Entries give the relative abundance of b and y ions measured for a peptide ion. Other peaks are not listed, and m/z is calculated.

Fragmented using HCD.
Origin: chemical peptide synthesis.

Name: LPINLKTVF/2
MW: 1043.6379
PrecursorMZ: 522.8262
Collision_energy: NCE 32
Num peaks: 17
166.086 39 y1+
211.144 38 b2+
265.155 9 y2+
324.228 3 b3+
390.753 2 b7++
438.271 17 b4+
440.287 4 b8++
466.284 100 y8++
494.297 12 y4+
551.355 6 b5+
607.381 9 y5+
679.450 8 b6+
721.424 35 y6+
780.498 9 b7+
834.508 22 y7+
879.566 5 b8+
931.561 9 y8+

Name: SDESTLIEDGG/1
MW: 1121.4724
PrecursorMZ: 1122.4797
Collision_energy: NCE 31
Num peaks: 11
133.061 6 y2+
203.066 35 b2+
248.088 18 y3+
332.109 100 b3+
377.130 18 y4+
419.141 23 b4+
490.214 18 y5+
520.189 34 b5+
603.298 8 y6+
633.273 75 b6+
746.357 13 b7+

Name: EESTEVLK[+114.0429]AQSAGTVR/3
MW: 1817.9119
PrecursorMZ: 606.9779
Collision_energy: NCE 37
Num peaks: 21
175.119 18 y1+
259.092 13 b2+
274.187 5 y2+
346.124 2 b3+
375.235 5 y3+
432.257 38 y4+
447.172 2 b4+
503.294 33 y5+
516.283 10 y9++
572.825 6 y10++
576.215 3 b5+
590.326 94 y6+
615.304 1 b10++
675.283 2 b6+
718.384 60 y7+
788.367 2 b7+
789.421 100 y8+
1031.559 29 y9+
1144.643 16 y10+
1243.712 3 y11+
1372.754 1 y12+

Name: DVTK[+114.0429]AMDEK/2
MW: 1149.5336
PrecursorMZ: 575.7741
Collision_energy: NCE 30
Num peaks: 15
147.113 17 y1+
215.103 38 b2+
276.155 39 y2+
316.150 7 b3+
391.182 20 y3+
418.203 8 y6++
468.726 73 y7++
518.261 6 y8++
522.223 20 y4+
593.260 65 y5+
629.325 4 b5+
760.366 5 b6+
835.398 42 y6+
875.393 4 b7+
936.445 100 y7+

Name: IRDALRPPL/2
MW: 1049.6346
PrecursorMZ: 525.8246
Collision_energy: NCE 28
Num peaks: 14
132.102 4 y1+
229.155 14 y2+
270.192 18 b2+
326.207 87 y3+
363.224 22 b6++
385.219 20 b3+
456.257 6 b4+
469.283 100 y8++
482.309 8 y4+
569.341 4 b5+
595.393 8 y5+
666.430 29 y6+
725.442 40 b6+
781.457 72 y7+

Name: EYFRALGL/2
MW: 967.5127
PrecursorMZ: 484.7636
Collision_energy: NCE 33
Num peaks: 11
132.102 61 y1+
189.123 66 y2+
293.113 4 b2+
302.207 2 y3+
529.346 26 y5+
596.283 9 b4+
667.320 13 b5+
676.414 100 y6+
780.404 16 b6+
837.425 17 b7+
839.477 14 y7+

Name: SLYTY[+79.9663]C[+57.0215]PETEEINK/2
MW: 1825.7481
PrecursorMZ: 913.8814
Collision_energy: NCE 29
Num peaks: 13
201.123 29 b2+
261.156 22 y2+
364.187 5 b3+
374.240 9 y3+
465.234 17 b4+
503.282 10 y4+
732.292 17 y11++
733.373 23 y6+
813.823 35 y12++
959.468 100 y8+
1119.499 76 y9+
1362.528 48 y10+
1463.576 41 y11+

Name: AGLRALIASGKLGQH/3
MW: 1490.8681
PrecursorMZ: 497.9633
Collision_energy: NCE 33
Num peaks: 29
129.066 2 b2+
156.077 71 y1+
284.135 3 y2+
320.182 9 y6++
341.157 26 y3+
348.232 5 b7++
363.698 25 y7++
383.750 3 b8++
398.251 5 b4+
399.217 19 y8++
427.266 3 b9++
454.241 38 y4+
455.759 4 y9++
469.288 10 b5+
519.825 2 b11++
576.367 10 b12++
582.372 100 b6+
604.877 5 b13++
639.357 25 y6+
668.907 8 b14++
682.412 3 y13++
695.456 63 b7+
710.923 5 y14++
726.389 44 y7+
766.493 33 b8+
797.426 33 y8+
853.525 13 b9+
910.547 18 b10+
1038.642 2 b11+

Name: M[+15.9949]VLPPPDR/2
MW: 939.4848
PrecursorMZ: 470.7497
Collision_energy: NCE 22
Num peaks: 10
175.119 2 y1+
247.111 34 b2+
291.156 9 y5++
347.698 3 y6++
360.195 56 b3+
387.199 1 y3+
484.251 5 y4+
581.304 100 y5+
694.388 26 y6+
793.457 1 y7+

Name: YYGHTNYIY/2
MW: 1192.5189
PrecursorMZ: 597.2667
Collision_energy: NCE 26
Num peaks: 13
182.081 49 y1+
295.165 15 y2+
327.134 2 b2+
368.656 2 b6++
450.188 13 b7++
506.730 3 b8++
521.214 3 b4+
622.262 2 b5+
736.305 17 b6+
867.400 4 y7+
899.368 100 b7+
1012.452 34 b8+
1030.463 2 y8+

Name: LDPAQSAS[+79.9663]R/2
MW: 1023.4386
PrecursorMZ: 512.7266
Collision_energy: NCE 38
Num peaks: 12
175.119 31 y1+
229.118 100 b2+
326.171 9 b3+
342.117 7 y2+
397.208 6 b4+
398.671 29 y7++
500.186 24 y4+
525.267 4 b5+
612.299 4 b6+
628.245 4 y5+
796.335 61 y7+
911.362 4 y8+

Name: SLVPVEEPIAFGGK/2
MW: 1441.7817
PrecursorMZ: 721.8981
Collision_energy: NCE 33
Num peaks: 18
147.113 2 y1+
201.123 100 b2+
204.134 3 y2+
261.156 11 y3+
300.192 13 b3+
345.203 1 y7++
397.245 2 b4+
408.224 13 y4+
479.261 14 y5+
572.306 88 y11++
592.345 2 y6+
621.840 8 y12++
689.398 43 y7+
818.441 13 y8+
947.483 39 y9+
1046.552 13 y10+
1143.604 50 y11+
1242.673 2 y12+

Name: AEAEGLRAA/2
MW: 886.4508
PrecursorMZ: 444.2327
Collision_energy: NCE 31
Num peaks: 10
161.092 2 y2+
201.087 57 b2+
272.124 8 b3+
317.193 7 y3+
430.277 5 y4+
487.299 59 y5+
616.341 38 y6+
687.378 100 y7+
798.410 6 b8+
816.421 5 y8+

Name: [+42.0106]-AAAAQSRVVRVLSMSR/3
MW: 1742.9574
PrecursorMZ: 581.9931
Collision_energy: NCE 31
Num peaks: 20
175.119 58 y1+
185.092 100 b2+
256.129 73 b3+
327.166 19 b4+
424.742 9 y7++
480.223 28 y4+
523.811 18 y9++
526.802 60 b10++
593.308 28 y5+
632.878 9 b12++
676.394 14 b13++
692.376 47 y6+
698.358 8 b7+
709.406 12 y12++
741.914 25 b14++
744.925 7 y13++
780.444 12 y14++
785.430 58 b15++
797.426 7 b8+
815.962 10 y15++